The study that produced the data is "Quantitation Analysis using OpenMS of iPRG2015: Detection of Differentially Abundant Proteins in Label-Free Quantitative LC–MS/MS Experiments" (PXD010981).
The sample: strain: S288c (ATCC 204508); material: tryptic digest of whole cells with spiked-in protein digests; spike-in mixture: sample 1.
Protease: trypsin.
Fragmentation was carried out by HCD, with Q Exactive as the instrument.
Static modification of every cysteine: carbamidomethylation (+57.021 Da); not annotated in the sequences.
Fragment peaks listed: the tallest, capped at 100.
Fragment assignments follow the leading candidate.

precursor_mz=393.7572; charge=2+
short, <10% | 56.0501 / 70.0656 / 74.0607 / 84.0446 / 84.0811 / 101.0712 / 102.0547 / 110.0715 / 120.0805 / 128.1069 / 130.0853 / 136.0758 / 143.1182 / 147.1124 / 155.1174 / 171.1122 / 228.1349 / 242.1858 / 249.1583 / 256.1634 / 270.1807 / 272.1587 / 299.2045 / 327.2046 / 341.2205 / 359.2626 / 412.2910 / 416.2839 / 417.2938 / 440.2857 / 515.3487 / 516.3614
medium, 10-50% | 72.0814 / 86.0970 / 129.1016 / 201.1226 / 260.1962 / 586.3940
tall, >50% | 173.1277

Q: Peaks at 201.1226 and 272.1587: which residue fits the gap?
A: Spacing 71.0361 -> alanine (A), residue mass 71.0371.

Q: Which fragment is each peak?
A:
72.0814,immonium V
74.0607,a1
84.0811,immonium K-NH3
86.0970,immonium L/I
129.1016,y1-H2O
130.0853,y1-NH3
143.1182,internal VA-CO
147.1124,y1
171.1122,internal VA
173.1277,a2
201.1226,b2
228.1349,internal AVG
242.1858,y2-H2O
256.1634,internal VGV
260.1962,y2
270.1807,internal VAV
272.1587,b3
359.2626,y3
416.2839,y4
515.3487,y5
586.3940,y6

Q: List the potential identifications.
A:
  TVAVGVIK, 99%

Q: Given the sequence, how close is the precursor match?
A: Computed m/z 393.7578, giving -1.6 ppm error.

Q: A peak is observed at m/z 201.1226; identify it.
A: Peak at m/z 201.1226, assigned b2: the first 2 residues (TV), charge 1+.

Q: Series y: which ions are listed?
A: y1, y2, y3, y4, y5 and y6.